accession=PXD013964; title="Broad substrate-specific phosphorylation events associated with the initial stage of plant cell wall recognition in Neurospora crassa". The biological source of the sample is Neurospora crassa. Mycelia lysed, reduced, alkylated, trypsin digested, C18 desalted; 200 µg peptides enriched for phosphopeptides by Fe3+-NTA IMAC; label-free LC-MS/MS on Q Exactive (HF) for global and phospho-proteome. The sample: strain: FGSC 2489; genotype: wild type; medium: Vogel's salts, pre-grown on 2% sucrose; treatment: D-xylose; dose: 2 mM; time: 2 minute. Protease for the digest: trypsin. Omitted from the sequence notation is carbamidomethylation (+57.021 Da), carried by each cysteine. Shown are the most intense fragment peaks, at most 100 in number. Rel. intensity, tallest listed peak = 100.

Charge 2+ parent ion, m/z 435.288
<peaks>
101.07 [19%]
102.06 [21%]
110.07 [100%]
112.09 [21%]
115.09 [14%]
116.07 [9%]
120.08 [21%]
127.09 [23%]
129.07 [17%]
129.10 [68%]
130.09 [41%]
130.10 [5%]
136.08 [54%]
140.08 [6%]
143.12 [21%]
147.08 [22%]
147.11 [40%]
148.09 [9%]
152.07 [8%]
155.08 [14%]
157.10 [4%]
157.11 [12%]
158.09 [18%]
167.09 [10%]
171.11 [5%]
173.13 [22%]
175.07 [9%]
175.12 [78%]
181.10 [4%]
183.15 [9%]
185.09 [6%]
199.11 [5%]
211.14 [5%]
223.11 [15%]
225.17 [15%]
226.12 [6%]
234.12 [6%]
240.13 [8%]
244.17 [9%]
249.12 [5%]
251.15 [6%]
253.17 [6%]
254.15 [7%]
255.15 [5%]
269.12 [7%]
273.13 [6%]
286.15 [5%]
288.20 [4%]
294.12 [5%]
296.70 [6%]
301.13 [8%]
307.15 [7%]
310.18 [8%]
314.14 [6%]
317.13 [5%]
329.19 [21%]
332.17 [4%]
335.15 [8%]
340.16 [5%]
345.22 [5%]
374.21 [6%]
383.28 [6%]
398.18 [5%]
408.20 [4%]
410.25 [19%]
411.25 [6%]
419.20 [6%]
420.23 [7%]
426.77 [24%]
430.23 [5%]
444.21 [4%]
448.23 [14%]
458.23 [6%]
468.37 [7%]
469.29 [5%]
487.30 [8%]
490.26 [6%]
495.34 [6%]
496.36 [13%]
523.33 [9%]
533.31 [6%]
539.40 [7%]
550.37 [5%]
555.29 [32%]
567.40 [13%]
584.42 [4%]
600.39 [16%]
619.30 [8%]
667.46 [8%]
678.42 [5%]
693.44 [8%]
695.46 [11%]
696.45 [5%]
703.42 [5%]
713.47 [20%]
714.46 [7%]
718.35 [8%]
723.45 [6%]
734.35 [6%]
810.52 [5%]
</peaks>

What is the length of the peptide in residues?
It has 7 residues.

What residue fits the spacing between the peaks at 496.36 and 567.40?
The residue matching the gap of 71.04 is alanine (A), residue mass 71.04.

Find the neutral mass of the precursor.
868.561 Da; that is (m/z − 1.00728) times 2.

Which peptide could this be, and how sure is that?
RILIAQR - 0.90

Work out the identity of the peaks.
175.12 = y1+ | 426.77 = parent-NH3++ | 112.09 = imm(R-NH3) | 713.47 = y6+ | 101.07 = imm(Q) | 158.09 = y1-NH3+ | 600.39 = y5+ | 567.40 = b5+ | 496.36 = b4+ | 157.11 = y1-H2O+ | 695.46 = b6+ | 487.30 = y4+ | 468.37 = a4+ | 539.40 = a5+ | 374.21 = y3+ | 383.28 = b3+ | 253.17 = b2-NH3+ | 696.45 = y6-NH3+ | 286.15 = y2-NH3+ | 550.37 = b5-NH3+ | 678.42 = b6-NH3+

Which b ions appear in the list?
b3, b4, b5 and b6.

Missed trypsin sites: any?
1 altogether: after R1.

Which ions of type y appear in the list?
y1, y3, y4, y5 and y6.